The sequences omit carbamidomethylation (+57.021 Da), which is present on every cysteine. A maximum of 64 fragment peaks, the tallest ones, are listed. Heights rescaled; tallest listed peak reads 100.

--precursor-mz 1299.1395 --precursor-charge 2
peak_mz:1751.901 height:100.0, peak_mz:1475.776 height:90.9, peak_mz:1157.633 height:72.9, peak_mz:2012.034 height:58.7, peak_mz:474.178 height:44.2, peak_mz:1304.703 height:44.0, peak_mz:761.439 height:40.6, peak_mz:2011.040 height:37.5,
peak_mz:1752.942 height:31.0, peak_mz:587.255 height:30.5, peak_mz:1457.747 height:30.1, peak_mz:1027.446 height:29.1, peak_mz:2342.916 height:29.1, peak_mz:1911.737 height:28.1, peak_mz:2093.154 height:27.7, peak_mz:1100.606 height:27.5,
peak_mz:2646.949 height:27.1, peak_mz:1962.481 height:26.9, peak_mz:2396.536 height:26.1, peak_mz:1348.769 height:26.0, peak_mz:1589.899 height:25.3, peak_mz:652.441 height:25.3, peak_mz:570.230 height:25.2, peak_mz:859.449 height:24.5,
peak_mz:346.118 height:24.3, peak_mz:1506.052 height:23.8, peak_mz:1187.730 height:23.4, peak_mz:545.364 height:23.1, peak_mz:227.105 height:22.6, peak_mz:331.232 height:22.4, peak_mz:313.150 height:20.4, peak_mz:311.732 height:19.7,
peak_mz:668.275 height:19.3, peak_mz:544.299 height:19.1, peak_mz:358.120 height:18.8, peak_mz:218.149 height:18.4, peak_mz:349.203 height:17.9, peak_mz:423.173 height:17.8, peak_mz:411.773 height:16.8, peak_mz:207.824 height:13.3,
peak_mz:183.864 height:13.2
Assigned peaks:
y2	218.149
y3	331.232
int CNA	346.118
b5	474.178
y5	545.364
b6-NH3	570.230
b6	587.255
y7	761.439
y10	1100.606
y11	1157.633
y12	1304.703
y14-H2O	1457.747
y14	1475.776
y16	1751.901
y18	2011.040
y18 M+1	2012.034
Sequence: AGCNALCVYLGNFGPEISETLLAK, highly likely
PTMs: only the fixed ones | Monoisotopic mass: 2596.2665 Da | Precursor mass error: -0.8 ppm | Explained intensity: 55% | Order taken from the database: A1-A5, C7-V8, Y9-L10, G11-N12, P15-I17, S18-E19, T20-L21, A23-K24

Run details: Proteins were proteolysed with trypsin. Source instrument: Q Exactive.